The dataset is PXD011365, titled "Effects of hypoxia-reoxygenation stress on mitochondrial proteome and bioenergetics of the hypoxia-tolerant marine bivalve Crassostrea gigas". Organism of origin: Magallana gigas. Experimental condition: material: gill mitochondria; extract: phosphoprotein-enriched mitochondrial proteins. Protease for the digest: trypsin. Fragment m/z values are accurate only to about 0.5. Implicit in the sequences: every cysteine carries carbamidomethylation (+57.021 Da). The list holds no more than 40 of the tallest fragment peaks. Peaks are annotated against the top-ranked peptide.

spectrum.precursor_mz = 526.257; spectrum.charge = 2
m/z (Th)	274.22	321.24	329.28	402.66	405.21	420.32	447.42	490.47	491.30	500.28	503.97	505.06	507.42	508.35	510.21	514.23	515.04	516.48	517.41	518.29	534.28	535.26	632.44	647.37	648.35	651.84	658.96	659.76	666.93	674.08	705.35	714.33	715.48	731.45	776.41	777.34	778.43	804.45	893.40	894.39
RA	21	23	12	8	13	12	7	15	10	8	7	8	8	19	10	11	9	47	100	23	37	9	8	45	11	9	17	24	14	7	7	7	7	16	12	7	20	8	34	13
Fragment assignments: y(3) +SSK at 321.24, y(4) +V at 420.32, y(5) +N at 534.28, y(6) +I at 647.37, y(7) +M at 778.43, y(8) +D at 893.40, y(8)++ at 447.42, b(3) +ASD at 274.22, b(4) +M at 405.21, b(6) +IN at 632.44, b(7) +V at 731.45, b(5)-H2O at 500.28, b(7)-NH3 at 714.33, precursor-H2O++ at 517.41, y(5) isotope at 535.26, y(6) isotope at 648.35, y(8) isotope at 894.39
Suggested sequence: ASDMINVSSK [near certain]
Calculated monoisotopic mass: 1050.5016 Da; Cleavages seen: 6 of 9; Order not shown by the fragments: A1-S2, S8-K10